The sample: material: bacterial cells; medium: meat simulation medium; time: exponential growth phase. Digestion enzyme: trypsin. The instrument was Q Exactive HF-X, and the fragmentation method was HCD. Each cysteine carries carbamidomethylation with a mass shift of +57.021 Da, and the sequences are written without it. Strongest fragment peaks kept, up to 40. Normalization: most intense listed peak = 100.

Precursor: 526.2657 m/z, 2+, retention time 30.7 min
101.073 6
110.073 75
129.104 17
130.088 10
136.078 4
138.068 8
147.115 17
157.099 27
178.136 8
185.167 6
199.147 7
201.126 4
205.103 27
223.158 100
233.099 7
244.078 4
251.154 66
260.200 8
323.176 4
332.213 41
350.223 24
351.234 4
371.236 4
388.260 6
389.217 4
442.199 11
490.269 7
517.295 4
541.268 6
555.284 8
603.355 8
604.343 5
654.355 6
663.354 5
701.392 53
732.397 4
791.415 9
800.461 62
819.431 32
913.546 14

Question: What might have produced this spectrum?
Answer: TMSELTGGQK (99%)

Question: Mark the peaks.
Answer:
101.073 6 immonium Q
110.073 75 ?
129.104 17 y1-H2O
130.088 10 y1-NH3
136.078 4 ?
138.068 8 ?
147.115 17 y1
157.099 27 ?
178.136 8 ?
185.167 6 ?
199.147 7 ?
201.126 4 ?
205.103 27 a2
223.158 100 ?
233.099 7 b2
244.078 4 ?
251.154 66 ?
260.200 8 ?
323.176 4 ?
332.213 41 ?
350.223 24 ?
351.234 4 ?
371.236 4 ?
388.260 6 ?
389.217 4 y4
442.199 11 ?
490.269 7 y5
517.295 4 ?
541.268 6 ?
555.284 8 ?
603.355 8 y6
604.343 5 ?
654.355 6 ?
663.354 5 ?
701.392 53 ?
732.397 4 y7
791.415 9 ?
800.461 62 ?
819.431 32 y8
913.546 14 ?
Likely also present: HIVPSEQLK, 2+, precursor 525.81. Ions: b2 (251.154) | y2 (260.200) | b3 (350.223) | y3 (388.260) | b6 (663.354) | y6 (701.392) | b7 (791.415) | y7 (800.461) | y8 (913.546)